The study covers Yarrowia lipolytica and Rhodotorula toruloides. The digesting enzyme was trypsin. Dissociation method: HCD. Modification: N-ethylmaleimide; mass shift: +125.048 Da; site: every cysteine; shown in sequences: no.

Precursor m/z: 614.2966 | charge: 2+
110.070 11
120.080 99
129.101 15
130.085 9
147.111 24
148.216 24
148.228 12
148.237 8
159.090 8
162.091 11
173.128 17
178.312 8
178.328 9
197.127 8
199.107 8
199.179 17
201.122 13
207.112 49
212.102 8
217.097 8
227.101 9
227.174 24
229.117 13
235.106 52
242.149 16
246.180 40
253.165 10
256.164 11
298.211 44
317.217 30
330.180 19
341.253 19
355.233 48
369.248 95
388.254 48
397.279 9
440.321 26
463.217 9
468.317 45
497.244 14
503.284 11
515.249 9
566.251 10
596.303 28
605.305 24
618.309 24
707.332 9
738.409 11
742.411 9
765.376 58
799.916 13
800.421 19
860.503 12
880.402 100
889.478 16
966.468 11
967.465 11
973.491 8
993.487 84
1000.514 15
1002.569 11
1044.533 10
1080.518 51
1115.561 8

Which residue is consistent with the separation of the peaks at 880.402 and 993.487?
The gap comes to 113.085. The residue that fits is leucine or isoleucine (L/I), residue mass 113.084.

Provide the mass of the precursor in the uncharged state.
It comes to 1226.579 Da, via (m/z − 1.00728) × 2.

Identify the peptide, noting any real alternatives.
FSLDFDEQVK
Reliability: near certain, 99%
Competing matches: nothing close

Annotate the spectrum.
880.402: y7
120.080: Imm-F
993.487: y8
765.376: y6
235.106: b2
1080.518: y9
207.112: a2
246.180: y2
618.309: y5
147.111: y1
330.180: b3-H2O
173.128: internal SL-CO
129.101: y1-H2O
497.244: y8++
201.122: internal SL
229.117: internal LD
503.284: y4
130.085: y1-NH3
463.217: b4
217.097: b2-H2O

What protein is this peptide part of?
Endosomal peripheral membrane protein (Rt10032_c14g5333, A0A511KN76, Rhodotorula toruloides), residues 1675 to 1684; number of other genes with the same peptide: 2.